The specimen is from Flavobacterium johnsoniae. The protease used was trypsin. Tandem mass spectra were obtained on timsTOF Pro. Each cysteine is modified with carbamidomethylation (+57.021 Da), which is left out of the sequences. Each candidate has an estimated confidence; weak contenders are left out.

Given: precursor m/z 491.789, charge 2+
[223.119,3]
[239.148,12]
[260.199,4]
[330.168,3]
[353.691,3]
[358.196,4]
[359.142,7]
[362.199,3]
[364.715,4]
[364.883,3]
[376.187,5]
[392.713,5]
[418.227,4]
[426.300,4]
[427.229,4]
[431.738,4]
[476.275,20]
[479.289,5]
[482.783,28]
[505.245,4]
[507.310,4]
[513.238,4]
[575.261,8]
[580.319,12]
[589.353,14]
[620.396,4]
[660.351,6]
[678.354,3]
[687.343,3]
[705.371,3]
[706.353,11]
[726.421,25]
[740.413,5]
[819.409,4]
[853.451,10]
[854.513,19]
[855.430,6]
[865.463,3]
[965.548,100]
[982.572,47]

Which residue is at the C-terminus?
Lysine, K.

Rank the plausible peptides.
QKHISEIK
ID confidence: high
Also possible: none

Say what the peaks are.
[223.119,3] unassigned
[239.148,12] b2-H2O
[260.199,4] y2
[330.168,3] internal ISE
[353.691,3] unassigned
[358.196,4] unassigned
[359.142,7] unassigned
[362.199,3] b6 2+
[364.715,4] unassigned
[364.883,3] unassigned
[376.187,5] unassigned
[392.713,5] unassigned
[418.227,4] unassigned
[426.300,4] unassigned
[427.229,4] unassigned
[431.738,4] unassigned
[476.275,20] y4
[479.289,5] unassigned
[482.783,28] precursor-H2O 2+
[505.245,4] unassigned
[507.310,4] b4
[513.238,4] unassigned
[575.261,8] unassigned
[580.319,12] unassigned
[589.353,14] y5
[620.396,4] unassigned
[660.351,6] unassigned
[678.354,3] unassigned
[687.343,3] unassigned
[705.371,3] b6-H2O
[706.353,11] b6-NH3
[726.421,25] y6
[740.413,5] unassigned
[819.409,4] unassigned
[853.451,10] unassigned
[854.513,19] y7
[855.430,6] unassigned
[865.463,3] unassigned
[965.548,100] unassigned
[982.572,47] precursor

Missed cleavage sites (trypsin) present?
Missed sites: 1, after K2.

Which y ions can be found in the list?
y2, y4, y5, y6 and y7.

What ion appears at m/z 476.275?
Identity of m/z 476.275: y4 - the last 4 residues (SEIK), charge 1+.